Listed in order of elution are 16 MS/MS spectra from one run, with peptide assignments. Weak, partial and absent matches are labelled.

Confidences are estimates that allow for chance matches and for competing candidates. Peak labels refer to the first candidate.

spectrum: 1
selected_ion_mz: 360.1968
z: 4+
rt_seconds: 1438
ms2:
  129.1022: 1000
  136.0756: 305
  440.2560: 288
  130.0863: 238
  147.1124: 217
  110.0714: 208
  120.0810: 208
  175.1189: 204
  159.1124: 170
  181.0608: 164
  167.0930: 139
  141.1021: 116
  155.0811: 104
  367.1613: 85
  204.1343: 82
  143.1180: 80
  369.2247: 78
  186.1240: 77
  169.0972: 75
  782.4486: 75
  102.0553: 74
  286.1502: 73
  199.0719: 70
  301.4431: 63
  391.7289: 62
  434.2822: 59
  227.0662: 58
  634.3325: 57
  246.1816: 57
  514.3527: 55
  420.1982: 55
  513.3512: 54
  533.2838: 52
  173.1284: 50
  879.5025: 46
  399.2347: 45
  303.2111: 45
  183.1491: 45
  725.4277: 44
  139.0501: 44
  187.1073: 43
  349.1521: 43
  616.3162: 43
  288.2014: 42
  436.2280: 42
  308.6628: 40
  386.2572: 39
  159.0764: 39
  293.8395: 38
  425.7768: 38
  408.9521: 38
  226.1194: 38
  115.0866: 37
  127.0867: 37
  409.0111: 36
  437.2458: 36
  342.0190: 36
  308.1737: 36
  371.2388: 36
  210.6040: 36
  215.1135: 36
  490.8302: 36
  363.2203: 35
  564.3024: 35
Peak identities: 102.06 [a1], 110.07 [H immonium], 129.10 [y1-H2O], 130.09 [y1-NH3], 147.11 [y1], 226.12 [internal-PGA], 227.07 [b2-H2O], 246.18 [y2], 293.84 [y8^3], 363.22 [y6^2], 391.73 [y7^2], 420.20 [internal-PGAH[Carbamidomethyl]], 436.23 [internal-GAH[Carbamidomethyl]L], 440.26 [y8^2], 533.28 [internal-PGAH[Carbamidomethyl]L], 634.33 [internal-PGAH[Carbamidomethyl]LT], 725.43 [y6], 782.45 [y7], 879.50 [y8]
Candidate: EDSVKPGAH[Carbamidomethyl]LTVK
Reliability: very low, 35%

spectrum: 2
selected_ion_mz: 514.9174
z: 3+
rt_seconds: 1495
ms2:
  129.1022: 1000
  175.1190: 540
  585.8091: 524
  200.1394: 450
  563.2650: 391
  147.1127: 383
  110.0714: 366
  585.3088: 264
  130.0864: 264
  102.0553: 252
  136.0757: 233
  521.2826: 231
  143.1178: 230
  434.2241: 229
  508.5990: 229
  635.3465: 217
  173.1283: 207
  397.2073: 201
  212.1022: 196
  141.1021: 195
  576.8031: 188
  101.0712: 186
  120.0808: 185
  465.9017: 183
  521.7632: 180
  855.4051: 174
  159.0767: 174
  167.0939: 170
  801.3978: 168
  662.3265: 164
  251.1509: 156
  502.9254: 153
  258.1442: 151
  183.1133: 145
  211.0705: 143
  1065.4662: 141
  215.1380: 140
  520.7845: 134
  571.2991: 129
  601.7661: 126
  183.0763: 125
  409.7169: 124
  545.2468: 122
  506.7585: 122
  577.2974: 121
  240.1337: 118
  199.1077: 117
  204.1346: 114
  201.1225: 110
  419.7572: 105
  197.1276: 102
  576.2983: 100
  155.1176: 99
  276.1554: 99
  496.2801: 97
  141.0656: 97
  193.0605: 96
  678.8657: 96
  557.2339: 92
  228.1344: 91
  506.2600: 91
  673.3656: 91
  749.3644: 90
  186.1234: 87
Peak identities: 102.06 [E immonium], 110.07 [H immonium], 129.10 [y1-H2O], 130.09 [y1-NH3], 147.11 [y1], 200.14 [a2], 228.13 [b2], 258.14 [y2-H2O], 276.16 [y2], 434.22 [y4], 563.27 [y5], 601.77 [y11^2], 662.33 [y6], 749.36 [y7], 1065.47 [y10]
Candidate: NIIHGSD[Carbamidomethyl]SVESAEK
Reliability: moderate, 65%
Alternative assignments: NIIH[Carbamidomethyl]GSDSVESAEK (very low, 5%)

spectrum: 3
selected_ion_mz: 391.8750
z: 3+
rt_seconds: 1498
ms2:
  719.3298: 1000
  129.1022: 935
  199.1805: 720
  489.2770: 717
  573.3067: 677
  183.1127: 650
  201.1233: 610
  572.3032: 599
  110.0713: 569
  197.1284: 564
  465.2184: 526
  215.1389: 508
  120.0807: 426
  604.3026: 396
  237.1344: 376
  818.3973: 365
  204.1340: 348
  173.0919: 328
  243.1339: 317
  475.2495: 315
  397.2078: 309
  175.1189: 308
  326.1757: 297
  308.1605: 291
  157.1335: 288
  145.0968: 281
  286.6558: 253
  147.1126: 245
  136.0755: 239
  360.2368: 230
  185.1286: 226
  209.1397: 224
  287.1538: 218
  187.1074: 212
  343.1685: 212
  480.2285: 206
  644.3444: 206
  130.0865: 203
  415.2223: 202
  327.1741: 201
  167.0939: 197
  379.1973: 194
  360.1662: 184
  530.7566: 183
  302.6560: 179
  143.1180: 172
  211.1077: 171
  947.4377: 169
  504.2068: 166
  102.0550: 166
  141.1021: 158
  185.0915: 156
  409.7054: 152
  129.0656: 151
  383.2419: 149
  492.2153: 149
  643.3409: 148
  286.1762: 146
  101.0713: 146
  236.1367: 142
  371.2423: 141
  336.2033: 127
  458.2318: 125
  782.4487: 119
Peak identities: 102.06 [E immonium], 129.10 [y1-H2O], 130.09 [y1-NH3], 147.11 [y1], 199.18 [a2], 236.14 [y3-H2O^2], 302.66 [y4^2], 360.17 [y5^2], 409.71 [y6^2], 465.22 [y7-H2O^2], 489.28 [y3], 604.30 [y4], 719.33 [y5], 818.40 [y6], 947.44 [y7]
Candidate: LIEVDDE[Carbamidomethyl]RK
Reliability: low, 60%

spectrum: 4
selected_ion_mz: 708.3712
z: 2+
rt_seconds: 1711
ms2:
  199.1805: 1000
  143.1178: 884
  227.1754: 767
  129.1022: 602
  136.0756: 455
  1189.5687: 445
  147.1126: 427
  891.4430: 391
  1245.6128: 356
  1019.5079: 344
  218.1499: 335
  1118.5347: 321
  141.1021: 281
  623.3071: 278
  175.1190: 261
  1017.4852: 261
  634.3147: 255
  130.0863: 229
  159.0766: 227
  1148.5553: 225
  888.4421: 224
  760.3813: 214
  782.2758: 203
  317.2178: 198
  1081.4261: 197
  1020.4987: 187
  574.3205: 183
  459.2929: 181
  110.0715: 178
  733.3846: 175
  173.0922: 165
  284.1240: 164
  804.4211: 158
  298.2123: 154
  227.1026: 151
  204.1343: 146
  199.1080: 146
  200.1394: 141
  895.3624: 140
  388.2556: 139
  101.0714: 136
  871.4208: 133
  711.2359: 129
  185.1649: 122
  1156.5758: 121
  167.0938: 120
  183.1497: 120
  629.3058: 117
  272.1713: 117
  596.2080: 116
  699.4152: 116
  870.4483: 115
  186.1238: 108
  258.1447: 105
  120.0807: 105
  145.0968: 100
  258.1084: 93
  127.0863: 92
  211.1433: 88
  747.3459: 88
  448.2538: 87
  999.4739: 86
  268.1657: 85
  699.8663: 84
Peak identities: 101.07 [Q immonium], 129.10 [y1-H2O], 130.09 [y1-NH3], 147.11 [y1], 199.18 [a2], 200.14 [y2-H2O], 218.15 [y2], 227.18 [b2], 258.11 [internal-DAA], 298.21 [b3], 317.22 [y3], 388.26 [y4], 459.29 [y5], 574.32 [y6], 760.38 [y7], 871.42 [y8-NH3], 888.44 [y8], 999.47 [y9-H2O], 1017.49 [y9], 1118.53 [y10], 1189.57 [y11]
Candidate: LLATEQE[Carbamidomethyl]DAAVAK
Reliability: moderate, 70%

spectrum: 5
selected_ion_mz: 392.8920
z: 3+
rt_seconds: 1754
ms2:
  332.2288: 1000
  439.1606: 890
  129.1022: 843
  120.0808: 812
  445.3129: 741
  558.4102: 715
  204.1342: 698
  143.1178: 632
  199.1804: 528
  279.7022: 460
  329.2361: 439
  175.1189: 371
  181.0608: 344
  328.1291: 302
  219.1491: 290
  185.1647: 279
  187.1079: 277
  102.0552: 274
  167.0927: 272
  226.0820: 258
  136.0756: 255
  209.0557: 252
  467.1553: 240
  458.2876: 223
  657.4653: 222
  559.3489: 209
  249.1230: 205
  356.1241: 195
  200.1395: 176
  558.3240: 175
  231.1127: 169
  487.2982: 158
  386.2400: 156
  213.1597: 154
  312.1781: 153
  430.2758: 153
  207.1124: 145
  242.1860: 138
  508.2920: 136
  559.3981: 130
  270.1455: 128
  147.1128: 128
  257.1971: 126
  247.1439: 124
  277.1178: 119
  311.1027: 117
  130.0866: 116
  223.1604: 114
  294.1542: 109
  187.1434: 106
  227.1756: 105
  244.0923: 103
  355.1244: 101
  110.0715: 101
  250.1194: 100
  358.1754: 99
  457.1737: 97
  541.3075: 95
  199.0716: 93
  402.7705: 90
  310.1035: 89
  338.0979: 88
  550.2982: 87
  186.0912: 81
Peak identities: 102.06 [a1], 120.08 [F immonium], 129.10 [y1-H2O], 130.09 [y1-NH3], 147.11 [y1], 223.16 [y3^2], 226.08 [b2-H2O], 244.09 [b2], 279.70 [y4^2], 329.24 [y5^2], 332.23 [y2], 355.12 [b3-H2O], 402.77 [y6^2], 445.31 [y3], 458.29 [y7-H2O^2], 657.47 [y5]
Candidate: ENEFVLIK[Carbamidomethyl]K
Reliability: moderate, 65%
Alternative assignments: ENEFVLLK[Carbamidomethyl]K (very low, 5%)

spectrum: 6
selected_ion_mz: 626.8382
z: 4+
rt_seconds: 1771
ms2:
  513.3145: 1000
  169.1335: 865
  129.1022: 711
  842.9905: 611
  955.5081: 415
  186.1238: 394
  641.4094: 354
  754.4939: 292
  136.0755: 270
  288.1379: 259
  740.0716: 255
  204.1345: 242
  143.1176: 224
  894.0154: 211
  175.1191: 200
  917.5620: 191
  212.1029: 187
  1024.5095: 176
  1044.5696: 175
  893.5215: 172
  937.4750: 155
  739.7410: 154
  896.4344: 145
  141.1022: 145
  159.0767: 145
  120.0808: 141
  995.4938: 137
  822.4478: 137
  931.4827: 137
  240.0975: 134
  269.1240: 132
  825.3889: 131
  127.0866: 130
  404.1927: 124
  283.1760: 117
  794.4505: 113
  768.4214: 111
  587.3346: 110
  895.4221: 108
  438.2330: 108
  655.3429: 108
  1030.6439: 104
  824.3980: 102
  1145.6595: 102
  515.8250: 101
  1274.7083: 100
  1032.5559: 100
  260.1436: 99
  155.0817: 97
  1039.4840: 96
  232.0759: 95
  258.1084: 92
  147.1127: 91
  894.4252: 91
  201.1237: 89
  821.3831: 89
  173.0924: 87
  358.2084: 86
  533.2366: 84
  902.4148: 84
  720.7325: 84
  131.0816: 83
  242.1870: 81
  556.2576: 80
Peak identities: 127.09 [internal-GP-CO], 129.10 [a1], 136.08 [Y immonium], 155.08 [internal-GP], 175.12 [y1], 186.12 [internal-GK], 212.10 [internal-PN], 242.19 [internal-LK], 260.14 [a2], 269.12 [internal-GPN], 283.18 [internal-PGK], 288.14 [b2], 513.31 [y4], 515.83 [y8^2], 556.26 [b5], 641.41 [y5], 655.34 [internal-PGKKED], 720.73 [y18^3], 739.74 [y19^3], 740.07 [y19^3 isotope], 754.49 [y6], 842.99 [y14^2], 893.52 [y15^2], 894.02 [y15^2 isotope], 917.56 [y7], 1030.64 [y8], 1145.66 [y9], 1274.71 [y10]
Candidate: [Carbamyl]-IMGPNYTPGKKEDLYLKPIQR
Reliability: moderate, 75%

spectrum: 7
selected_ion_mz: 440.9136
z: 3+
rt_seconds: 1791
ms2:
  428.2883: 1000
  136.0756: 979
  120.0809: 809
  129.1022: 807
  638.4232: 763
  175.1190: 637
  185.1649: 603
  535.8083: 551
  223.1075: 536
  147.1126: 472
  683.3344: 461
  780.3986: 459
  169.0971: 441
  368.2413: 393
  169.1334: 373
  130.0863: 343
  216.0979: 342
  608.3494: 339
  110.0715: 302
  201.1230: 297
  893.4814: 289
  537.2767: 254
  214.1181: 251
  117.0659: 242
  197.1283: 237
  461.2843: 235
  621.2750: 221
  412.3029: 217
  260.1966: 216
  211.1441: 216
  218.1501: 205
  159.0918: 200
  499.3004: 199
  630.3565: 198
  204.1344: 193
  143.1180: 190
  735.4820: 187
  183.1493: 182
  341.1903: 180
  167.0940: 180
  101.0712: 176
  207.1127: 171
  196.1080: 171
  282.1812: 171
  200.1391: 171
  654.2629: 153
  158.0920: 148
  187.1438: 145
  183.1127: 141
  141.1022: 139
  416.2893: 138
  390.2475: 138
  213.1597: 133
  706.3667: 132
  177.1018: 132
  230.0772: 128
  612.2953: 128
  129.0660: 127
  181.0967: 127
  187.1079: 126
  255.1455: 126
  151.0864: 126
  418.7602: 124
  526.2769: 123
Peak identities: 101.07 [Q immonium], 129.10 [y1-H2O], 130.09 [y1-NH3], 136.08 [Y immonium], 147.11 [y1], 158.09 [b2^2], 260.20 [y2], 416.29 [y4], 499.30 [b4], 893.48 [y8]
Candidate: [Carbamidomethyl]-RTIAQDYGVLK
Reliability: very low, 35%

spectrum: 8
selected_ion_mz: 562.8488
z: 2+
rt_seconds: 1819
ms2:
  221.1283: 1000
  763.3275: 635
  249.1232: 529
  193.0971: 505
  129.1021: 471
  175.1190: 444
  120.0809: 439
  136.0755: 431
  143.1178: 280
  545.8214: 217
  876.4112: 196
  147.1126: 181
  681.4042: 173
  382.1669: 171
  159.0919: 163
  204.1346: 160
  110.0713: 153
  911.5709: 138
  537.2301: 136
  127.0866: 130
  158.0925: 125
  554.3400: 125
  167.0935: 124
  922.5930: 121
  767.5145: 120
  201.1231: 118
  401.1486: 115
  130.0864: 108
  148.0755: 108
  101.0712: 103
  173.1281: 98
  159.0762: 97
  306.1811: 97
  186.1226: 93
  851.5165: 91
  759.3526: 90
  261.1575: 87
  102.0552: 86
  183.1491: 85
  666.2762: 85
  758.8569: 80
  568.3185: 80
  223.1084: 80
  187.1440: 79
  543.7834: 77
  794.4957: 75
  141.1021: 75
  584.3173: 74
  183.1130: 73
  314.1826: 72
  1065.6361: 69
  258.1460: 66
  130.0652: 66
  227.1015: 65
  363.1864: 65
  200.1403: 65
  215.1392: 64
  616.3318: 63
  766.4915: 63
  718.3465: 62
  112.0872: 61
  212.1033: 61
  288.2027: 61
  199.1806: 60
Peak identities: 112.09 [R-NH3 immonium], 158.09 [y1-NH3], 175.12 [y1], 314.18 [y3-NH3], 554.34 [precursor-NH3^2], 568.32 [b5], 681.40 [b6], 766.49 [a7], 767.51 [y7], 794.50 [b7], 851.52 [b8], 911.57 [y9]
Candidate: [Carbamidomethyl]-RGSPLLIGVR
Reliability: very low, 35%

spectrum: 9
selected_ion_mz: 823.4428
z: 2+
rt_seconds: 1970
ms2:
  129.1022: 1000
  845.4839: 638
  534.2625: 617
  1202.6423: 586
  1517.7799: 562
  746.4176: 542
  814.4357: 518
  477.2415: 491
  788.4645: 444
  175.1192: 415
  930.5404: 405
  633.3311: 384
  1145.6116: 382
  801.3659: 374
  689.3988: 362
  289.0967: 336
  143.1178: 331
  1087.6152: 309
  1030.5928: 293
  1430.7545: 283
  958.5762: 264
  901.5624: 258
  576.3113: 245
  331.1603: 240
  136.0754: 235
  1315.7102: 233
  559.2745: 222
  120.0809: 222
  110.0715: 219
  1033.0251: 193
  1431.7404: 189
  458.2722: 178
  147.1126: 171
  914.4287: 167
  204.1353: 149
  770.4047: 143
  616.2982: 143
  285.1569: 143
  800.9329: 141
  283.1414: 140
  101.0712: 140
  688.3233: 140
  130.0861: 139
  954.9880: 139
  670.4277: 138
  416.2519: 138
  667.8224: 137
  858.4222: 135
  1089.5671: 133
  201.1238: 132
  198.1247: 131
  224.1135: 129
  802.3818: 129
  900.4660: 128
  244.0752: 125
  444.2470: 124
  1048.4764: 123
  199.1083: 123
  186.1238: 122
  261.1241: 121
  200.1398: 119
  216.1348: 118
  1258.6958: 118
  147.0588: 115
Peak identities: none made
Candidate: not identified

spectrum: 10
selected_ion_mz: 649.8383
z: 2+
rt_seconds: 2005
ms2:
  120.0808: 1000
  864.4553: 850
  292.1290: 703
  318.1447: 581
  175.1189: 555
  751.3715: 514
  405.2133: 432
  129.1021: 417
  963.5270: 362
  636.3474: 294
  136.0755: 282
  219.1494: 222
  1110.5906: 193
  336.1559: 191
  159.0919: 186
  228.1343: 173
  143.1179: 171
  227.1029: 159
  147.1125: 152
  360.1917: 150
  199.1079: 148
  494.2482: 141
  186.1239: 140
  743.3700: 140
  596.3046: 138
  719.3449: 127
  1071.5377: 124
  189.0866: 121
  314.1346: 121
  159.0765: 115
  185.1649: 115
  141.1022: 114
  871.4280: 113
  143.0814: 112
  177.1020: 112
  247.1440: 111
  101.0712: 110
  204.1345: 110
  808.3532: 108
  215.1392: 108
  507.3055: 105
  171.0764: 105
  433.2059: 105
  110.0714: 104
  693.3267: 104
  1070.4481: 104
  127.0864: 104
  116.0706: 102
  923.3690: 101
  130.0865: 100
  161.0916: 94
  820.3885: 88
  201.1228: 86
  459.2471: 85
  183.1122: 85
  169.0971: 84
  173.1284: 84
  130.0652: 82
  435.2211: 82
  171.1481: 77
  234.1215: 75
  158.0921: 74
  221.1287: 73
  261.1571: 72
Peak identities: 120.08 [F immonium], 158.09 [y1-NH3], 161.09 [a2], 171.08 [b2-H2O], 175.12 [y1], 189.09 [b2], 219.15 [internal-FV-CO], 247.14 [internal-FV], 318.14 [b3-H2O], 336.16 [b3], 435.22 [b4], 507.31 [y3], 636.35 [y4], 751.37 [y5], 864.46 [y6], 963.53 [y7], 1110.59 [y8]
Candidate: STFVLDEFK[Carbamidomethyl]R
Reliability: low, 60%
Alternative assignments: STFVLDE[Carbamidomethyl]FKR (very low, 10%)

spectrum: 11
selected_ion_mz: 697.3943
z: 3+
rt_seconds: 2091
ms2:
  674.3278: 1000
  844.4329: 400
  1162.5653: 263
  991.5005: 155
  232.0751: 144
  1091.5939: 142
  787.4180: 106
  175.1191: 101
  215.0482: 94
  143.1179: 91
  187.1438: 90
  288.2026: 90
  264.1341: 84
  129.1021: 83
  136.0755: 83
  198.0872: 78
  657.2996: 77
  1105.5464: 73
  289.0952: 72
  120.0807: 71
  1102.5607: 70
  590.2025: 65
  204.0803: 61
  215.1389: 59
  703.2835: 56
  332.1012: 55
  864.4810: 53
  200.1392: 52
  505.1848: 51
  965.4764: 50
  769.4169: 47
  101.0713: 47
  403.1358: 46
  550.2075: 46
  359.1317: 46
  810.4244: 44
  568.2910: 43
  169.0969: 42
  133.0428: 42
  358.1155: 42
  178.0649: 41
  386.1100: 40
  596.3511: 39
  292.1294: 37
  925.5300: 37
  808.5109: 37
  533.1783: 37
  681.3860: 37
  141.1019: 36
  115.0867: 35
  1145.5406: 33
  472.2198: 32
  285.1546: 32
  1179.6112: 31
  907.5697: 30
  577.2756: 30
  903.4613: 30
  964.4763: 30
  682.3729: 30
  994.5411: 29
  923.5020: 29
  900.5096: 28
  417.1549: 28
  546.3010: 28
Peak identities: none made
Candidate: unassigned

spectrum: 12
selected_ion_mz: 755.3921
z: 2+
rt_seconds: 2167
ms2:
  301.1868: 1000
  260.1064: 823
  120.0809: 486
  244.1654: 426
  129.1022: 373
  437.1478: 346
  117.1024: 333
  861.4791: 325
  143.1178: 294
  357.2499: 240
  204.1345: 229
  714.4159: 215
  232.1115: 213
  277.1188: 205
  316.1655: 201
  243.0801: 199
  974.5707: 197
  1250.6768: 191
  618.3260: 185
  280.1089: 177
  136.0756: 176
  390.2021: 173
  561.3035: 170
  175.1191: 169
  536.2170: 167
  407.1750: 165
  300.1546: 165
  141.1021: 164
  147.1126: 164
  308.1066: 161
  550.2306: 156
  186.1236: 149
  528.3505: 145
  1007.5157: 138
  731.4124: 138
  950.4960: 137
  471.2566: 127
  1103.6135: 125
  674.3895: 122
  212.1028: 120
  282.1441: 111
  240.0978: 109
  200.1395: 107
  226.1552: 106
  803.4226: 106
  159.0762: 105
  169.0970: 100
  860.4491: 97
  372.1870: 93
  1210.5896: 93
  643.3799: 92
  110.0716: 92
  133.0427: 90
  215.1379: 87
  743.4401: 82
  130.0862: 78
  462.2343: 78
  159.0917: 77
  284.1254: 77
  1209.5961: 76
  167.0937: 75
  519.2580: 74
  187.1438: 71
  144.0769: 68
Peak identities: 120.08 [F immonium], 129.10 [y1-H2O], 130.09 [y1-NH3], 133.04 [C(cam) immonium], 147.11 [y1], 226.16 [y2-H2O], 232.11 [a2], 244.17 [y2], 260.11 [b2], 372.19 [internal-ADK[Carbamidomethyl]], 390.20 [internal-FEL], 407.18 [b3], 437.15 [internal-C[Carbamidomethyl]FE], 471.26 [internal-ADK[Carbamidomethyl]V], 519.26 [internal-FADK[Carbamidomethyl]], 528.35 [y4], 536.22 [b4], 550.23 [internal-C[Carbamidomethyl]FEL], 643.38 [y5], 714.42 [y6], 861.48 [y7], 974.57 [y8], 1103.61 [y9], 1250.68 [y10]
Candidate: VC[Carbamidomethyl]FELFADK[Carbamidomethyl]VPK
Reliability: moderate, 70%

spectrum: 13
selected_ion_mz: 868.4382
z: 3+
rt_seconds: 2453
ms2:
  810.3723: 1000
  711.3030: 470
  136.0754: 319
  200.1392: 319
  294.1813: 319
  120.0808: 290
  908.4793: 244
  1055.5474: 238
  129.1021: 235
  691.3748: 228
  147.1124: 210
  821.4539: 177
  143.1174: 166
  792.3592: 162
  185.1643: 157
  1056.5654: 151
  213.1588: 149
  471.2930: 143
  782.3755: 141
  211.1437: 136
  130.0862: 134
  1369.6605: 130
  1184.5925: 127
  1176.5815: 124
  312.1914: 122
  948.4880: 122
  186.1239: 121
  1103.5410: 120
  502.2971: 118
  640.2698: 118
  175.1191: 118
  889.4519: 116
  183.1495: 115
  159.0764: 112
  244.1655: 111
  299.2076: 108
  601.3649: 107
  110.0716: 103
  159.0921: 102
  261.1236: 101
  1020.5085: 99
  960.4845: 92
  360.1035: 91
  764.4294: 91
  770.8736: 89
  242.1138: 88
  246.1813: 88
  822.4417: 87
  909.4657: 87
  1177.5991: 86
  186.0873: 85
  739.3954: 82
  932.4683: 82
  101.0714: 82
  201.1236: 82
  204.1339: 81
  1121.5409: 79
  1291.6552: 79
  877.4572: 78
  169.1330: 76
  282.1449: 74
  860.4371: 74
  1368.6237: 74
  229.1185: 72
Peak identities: 101.07 [Q immonium], 110.07 [H immonium], 120.08 [F immonium], 129.10 [y1-H2O], 130.09 [y1-NH3], 136.08 [Y immonium], 147.11 [y1], 159.08 [b1], 183.15 [internal-PL-CO], 186.09 [internal-GQ], 211.14 [internal-PL], 246.18 [y2], 294.18 [internal-PLT-H2O], 312.19 [internal-PLT], 502.30 [y4], 601.36 [y5], 640.27 [b5], 711.30 [b6], 764.43 [y6], 782.38 [a7], 792.36 [b7-H2O], 810.37 [b7], 821.45 [y7], 908.48 [y8], 1020.51 [b9], 1055.55 [y9], 1103.54 [b10-H2O], 1184.59 [y10], 1291.66 [b12], 1369.66 [y12]
Candidate: [Carbamidomethyl]-THTQDAVPLTLGQEFSGYVQQVK
Reliability: moderate, 75%
Alternative assignments: TH[Carbamidomethyl]TQDAVPLTLGQEFSGYVQQVK (very low, 5%)

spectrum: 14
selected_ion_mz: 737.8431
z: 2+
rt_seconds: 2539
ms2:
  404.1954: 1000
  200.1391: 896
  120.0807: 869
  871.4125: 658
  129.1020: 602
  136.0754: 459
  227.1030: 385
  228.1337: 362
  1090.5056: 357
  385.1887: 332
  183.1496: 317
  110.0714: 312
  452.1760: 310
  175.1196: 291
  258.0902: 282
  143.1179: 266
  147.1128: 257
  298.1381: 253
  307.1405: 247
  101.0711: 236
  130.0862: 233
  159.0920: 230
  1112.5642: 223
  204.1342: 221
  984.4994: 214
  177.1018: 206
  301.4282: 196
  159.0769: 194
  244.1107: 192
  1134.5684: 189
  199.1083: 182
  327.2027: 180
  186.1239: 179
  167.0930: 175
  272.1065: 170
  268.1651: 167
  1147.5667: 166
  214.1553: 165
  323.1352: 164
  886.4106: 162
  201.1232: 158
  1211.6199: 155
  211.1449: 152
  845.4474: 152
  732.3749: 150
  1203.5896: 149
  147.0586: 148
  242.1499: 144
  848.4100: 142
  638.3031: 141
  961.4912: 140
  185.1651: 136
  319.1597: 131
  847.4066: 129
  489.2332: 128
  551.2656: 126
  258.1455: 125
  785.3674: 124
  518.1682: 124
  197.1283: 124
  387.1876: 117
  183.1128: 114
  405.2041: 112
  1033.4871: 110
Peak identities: 120.08 [F immonium], 129.10 [y1-H2O], 130.09 [y1-NH3], 147.06 [a1], 147.11 [y1], 244.11 [a2], 268.17 [internal-PLG], 272.11 [b2], 307.14 [y2], 385.19 [b3], 404.20 [y3], 551.27 [y4], 638.30 [y5], 785.37 [y6], 886.41 [y7], 1033.49 [y8], 1090.51 [y9], 1203.59 [y10]
Candidate: [Carbamyl]-MPLGFTFSFPC[Carbamidomethyl]K
Reliability: high, 85%
Molecular formula: C69H99N15O17S2 | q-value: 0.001 | Residues whose order the peaks leave open: M1-P2

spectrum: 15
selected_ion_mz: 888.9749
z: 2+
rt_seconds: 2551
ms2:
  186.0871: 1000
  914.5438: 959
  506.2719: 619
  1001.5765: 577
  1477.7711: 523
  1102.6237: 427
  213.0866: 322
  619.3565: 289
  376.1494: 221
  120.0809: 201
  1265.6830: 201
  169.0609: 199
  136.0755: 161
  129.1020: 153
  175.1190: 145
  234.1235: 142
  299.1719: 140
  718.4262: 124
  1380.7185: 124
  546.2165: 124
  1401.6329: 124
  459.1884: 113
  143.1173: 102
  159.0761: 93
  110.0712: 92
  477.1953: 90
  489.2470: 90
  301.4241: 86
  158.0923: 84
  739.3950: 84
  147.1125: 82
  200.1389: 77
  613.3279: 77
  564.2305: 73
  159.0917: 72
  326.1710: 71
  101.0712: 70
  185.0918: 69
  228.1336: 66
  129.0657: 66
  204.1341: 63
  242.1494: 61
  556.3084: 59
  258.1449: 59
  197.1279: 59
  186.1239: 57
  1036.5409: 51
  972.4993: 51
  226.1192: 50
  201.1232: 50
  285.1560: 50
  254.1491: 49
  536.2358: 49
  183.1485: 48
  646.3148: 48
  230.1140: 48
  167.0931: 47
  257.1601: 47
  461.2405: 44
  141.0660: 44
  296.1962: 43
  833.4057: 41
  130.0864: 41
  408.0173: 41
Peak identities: 101.07 [Q immonium], 120.08 [F immonium], 136.08 [Y immonium], 158.09 [a2], 169.06 [b2-NH3], 175.12 [y1], 185.09 [internal-SP], 186.09 [b2], 197.13 [internal-PV], 213.09 [internal-PD], 242.15 [internal-QL], 296.20 [internal-PVV], 299.17 [b3], 326.17 [internal-LPD], 376.15 [internal-PDY], 477.20 [internal-PDYT], 489.25 [y4-NH3], 506.27 [y4], 564.23 [internal-PDYTS], 619.36 [y5], 718.43 [y6], 739.40 [y13^2], 914.54 [y8], 1001.58 [y9], 1102.62 [y10], 1265.68 [y11], 1380.72 [y12], 1477.77 [y13]
Candidate: GQLPDYTSPVVLPFSR picked at isotope +1
Reliability: very high, 99%
Molecular formula: C82H126N20O24 | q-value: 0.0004 | Residues whose order the peaks leave open: G1-Q2, P9-V10, P13-S15

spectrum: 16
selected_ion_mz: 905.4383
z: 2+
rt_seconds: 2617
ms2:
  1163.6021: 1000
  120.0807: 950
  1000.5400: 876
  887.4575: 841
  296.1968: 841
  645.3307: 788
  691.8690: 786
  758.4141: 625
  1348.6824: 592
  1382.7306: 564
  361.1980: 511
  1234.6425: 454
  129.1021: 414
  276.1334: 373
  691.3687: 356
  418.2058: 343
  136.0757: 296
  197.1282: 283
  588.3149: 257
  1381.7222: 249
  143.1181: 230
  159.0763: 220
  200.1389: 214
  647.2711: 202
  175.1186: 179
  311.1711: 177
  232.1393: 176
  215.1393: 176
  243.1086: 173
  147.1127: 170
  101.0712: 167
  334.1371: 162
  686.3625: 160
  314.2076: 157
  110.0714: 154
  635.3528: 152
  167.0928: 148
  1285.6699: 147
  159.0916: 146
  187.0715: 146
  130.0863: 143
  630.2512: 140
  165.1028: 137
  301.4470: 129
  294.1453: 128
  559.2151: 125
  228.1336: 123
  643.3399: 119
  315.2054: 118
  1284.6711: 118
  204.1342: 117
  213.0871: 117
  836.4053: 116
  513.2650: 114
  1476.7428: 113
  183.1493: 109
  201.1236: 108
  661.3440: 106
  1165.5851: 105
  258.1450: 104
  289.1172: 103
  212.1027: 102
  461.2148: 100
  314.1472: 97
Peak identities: 101.07 [Q immonium], 120.08 [F immonium], 136.08 [Y immonium], 159.08 [a2], 175.12 [y1], 187.07 [b2], 228.13 [internal-LGG], 243.11 [internal-QN], 276.13 [internal-FQ], 314.15 [internal-QNA], 334.14 [b3], 418.21 [y3], 461.21 [internal-AFQN], 559.22 [b5-NH3], 588.31 [y5], 630.25 [b6-NH3], 645.33 [y6], 647.27 [b6], 758.41 [y7], 887.46 [y8], 1000.54 [y9], 1163.60 [y10], 1234.64 [y11], 1348.68 [y12], 1476.74 [y13]
Candidate: DAFQNAYLELGGLGE[Carbamidomethyl]R
Reliability: moderate, 70%

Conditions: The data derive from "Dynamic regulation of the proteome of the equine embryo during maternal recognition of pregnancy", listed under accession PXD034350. Taxonomy: Equus caballus. Embryo samples concentrated on 10K Amicon filters, short SDS-PAGE, in-gel reduction, alkylation, LysC and trypsin digestion; nano-LC on a 50 cm C18 EasySpray column coupled to a Q Exactive HF-X, data-dependent acquisition, MaxQuant analysis. Sample conditions: material: embryo (conceptus). Cleavage enzyme: trypsin. Note that fragmentation was by HCD.